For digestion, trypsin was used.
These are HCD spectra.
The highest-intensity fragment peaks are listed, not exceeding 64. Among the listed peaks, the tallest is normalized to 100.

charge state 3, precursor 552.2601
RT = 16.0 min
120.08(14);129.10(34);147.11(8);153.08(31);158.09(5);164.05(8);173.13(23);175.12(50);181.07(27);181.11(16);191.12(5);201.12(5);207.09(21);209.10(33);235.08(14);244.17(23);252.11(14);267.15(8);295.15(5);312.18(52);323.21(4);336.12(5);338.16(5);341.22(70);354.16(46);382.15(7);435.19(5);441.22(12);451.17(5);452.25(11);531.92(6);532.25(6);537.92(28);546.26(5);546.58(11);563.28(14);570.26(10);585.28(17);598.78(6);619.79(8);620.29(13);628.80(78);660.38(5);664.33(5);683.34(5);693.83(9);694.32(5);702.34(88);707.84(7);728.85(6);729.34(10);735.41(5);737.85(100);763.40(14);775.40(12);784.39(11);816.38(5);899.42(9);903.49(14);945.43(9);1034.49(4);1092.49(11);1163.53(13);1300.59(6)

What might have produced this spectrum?
(carb)-HAFSGGRDTIEEHR, 0.99

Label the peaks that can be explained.
Imm-F 120.08
a(1) 153.08
y(1)-NH3 158.09
y(1) 175.12
b(1) 181.07
b(2) 252.11
y(2)-NH3 295.15
y(2) 312.18
y(3) 441.22
parent-H2O 3+ 546.26
parent-NH3 3+ 546.58
y(4) 570.26
y(10) 2+ 585.28
y(11)-H2O 2+ 619.79
y(11)-NH3 2+ 620.29
y(11) 2+ 628.80
y(5) 683.34
y(12)-NH3 2+ 693.83
y(12) 2+ 702.34
y(13)-H2O 2+ 728.85
y(13)-NH3 2+ 729.34
y(13) 2+ 737.85
y(6) 784.39
y(7) 899.42

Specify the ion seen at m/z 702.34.
The ion y(12) 2+ gives the peak at m/z 702.34; it corresponds to the last 12 residues (FSGGRDTIEEHR), charge 2+.

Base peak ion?
Ion: y(13) 2+. m/z: 737.85. Corresponds to the last 13 residues (AFSGGRDTIEEHR), charge 2+.

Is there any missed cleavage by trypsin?
1, namely after R7.

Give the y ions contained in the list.
y1, y2, y3, y4, y5, y6, y7, y10, y11, y12 and y13.